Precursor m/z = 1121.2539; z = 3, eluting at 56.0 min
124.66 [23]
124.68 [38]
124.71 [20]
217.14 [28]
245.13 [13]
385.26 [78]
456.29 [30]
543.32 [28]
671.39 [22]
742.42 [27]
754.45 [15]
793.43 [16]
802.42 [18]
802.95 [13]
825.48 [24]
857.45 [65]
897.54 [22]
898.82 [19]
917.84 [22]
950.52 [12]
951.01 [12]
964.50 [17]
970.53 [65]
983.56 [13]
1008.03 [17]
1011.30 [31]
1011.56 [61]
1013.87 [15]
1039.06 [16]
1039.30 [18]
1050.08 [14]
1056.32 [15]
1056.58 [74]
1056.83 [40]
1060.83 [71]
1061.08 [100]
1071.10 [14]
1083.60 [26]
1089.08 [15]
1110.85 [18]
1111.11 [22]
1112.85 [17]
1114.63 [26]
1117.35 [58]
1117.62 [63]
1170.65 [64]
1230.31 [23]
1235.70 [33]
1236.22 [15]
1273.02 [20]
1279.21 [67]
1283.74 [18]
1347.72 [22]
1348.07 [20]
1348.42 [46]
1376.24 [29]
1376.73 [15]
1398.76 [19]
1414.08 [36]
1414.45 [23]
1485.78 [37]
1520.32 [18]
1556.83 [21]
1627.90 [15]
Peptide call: GLDIQKVAGTWYSLAMAASDISLLDAQSAPLR - firm, 99%
Calculated mass: 3360.7388 Da; Precursor error: +0.3 ppm; Backbone bonds with an ion: 17 of 31; Measured neutral mass: 3360.740 Da; Order not shown by the fragments: G1-V7, G9-T10, W11-A15, M16-A17, P30-R32
Matched peaks: 385.26 -> y3; 456.29 -> y4; 543.32 -> y5; 671.39 -> y6; 742.42 -> y7; 754.45 -> b7; 793.43 -> b15-H2O^2; 802.42 -> b15^2; 825.48 -> b8; 857.45 -> y8; 970.53 -> y9; 983.56 -> b10; 1083.60 -> y10; 1170.65 -> y11; 1283.74 -> y12; 1398.76 -> y13; 1485.78 -> y14; 1556.83 -> y15

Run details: Recorded for this sample: organism: Desulfofundulus kuznetsovii; strain: TPOSR; material: cells; genotype: wild type; treatment: electron donor: lactate (control); dose: 20 mM; time: mid-exponential phase; setting: 55 °C. Digest: trypsin. Run on Orbitrap Exploris 480, fragmented with HCD.